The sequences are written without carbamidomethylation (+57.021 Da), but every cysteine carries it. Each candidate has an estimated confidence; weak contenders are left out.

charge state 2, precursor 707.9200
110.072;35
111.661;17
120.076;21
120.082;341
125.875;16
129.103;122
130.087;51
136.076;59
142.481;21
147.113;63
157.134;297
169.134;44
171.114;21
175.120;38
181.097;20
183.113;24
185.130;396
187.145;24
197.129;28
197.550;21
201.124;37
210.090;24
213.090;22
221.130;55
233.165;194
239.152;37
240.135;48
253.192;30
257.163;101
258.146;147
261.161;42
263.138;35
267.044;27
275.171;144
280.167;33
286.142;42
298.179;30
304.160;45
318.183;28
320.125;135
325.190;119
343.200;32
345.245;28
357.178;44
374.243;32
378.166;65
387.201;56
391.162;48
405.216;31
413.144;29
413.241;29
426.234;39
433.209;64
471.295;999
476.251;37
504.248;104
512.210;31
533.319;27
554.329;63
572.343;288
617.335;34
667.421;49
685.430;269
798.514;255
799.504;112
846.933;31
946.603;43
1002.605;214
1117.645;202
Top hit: IAIDGFLLTPVQK, 99%
Chemical formula: C67H111N15O18; Monoisotopic mass: 1413.8232 Da; Matched intensity: 75%; Precursor neutral mass: 1413.825 Da; Stretches of unproven order: I1-A2, I3-D4, G5-F6
Peak labels: 147.11 (y1), 275.17 (y2), 374.24 (y3), 471.30 (y4), 572.34 (y5), 685.43 (y6), 798.51 (y7), 1002.61 (y9), 185.13 (b2), 413.24 (b4), 617.34 (b6), 129.10 (y1-H2O), 130.09 (y1-NH3), 257.16 (y2-H2O), 258.15 (y2-NH3), 554.33 (y5-H2O), 667.42 (y6-H2O), 157.13 (a2), 169.13 (internal-PV-CO), 197.13 (internal-PV), 233.17 (internal-FL-CO), 261.16 (internal-FL), 280.17 (internal-TPV-H2O), 286.14 (internal-IDG), 298.18 (internal-TPV), 318.18 (internal-GFL), 320.13 (internal-DGF), 325.19 (internal-PVQ), 357.18 (internal-AIDG), 426.23 (internal-TPVQ), 433.21 (internal-IDGF), 120.08 (immonium F)

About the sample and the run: Sample organism: Homo sapiens. Spectra were acquired by HCD fragmentation.